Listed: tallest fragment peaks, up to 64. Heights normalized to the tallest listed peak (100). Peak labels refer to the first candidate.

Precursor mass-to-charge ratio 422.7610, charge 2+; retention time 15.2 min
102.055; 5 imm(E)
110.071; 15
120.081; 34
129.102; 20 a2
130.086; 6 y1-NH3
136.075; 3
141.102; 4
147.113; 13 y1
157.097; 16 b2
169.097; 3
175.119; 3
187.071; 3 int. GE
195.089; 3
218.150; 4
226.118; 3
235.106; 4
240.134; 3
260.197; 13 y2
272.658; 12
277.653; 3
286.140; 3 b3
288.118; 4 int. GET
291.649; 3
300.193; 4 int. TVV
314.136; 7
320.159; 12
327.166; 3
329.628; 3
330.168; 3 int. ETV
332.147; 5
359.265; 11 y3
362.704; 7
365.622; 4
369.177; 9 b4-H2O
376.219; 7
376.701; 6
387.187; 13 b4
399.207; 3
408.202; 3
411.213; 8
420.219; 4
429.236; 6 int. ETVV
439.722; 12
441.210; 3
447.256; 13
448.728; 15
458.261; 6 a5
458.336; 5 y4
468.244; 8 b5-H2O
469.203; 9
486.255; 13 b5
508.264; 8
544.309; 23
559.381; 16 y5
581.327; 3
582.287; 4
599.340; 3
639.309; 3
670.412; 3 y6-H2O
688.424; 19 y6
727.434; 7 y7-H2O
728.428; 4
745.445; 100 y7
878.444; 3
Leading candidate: VGETVVIK - confident
Modifications: none | Monoisotopic mass: 843.5066 Da | Precursor mass error: +1.0 ppm | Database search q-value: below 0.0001 | Source protein: HlyD family efflux transporter periplasmic adaptor subunit (Amuc_0694, B2UPZ6) | Location: 335-342 | Organism: Akkermansia muciniphila | Precursor neutral mass: 843.507 Da
Probable co-eluting peptide: HGHHIGLSGFTPAGTAK (4+, m/z 422.72): 195.089 [b2], 218.150 [y2], 332.147 [b3], 376.219 [y4], 447.256 [y5], 469.203 [b4], 544.309 [y6], 582.287 [b5], 639.309 [b6]

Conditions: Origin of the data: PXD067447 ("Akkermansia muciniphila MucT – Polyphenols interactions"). The sample analysed here came from Akkermansia muciniphila ATCC BAA-835. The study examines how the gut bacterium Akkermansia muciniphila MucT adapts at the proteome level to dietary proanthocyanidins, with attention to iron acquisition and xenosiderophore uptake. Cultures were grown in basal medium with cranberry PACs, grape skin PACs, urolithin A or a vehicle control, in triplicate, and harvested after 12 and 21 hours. Enzymatic digestion was performed using trypsin. Acquisition details: instrument Orbitrap Exploris 480, fragmentation HCD.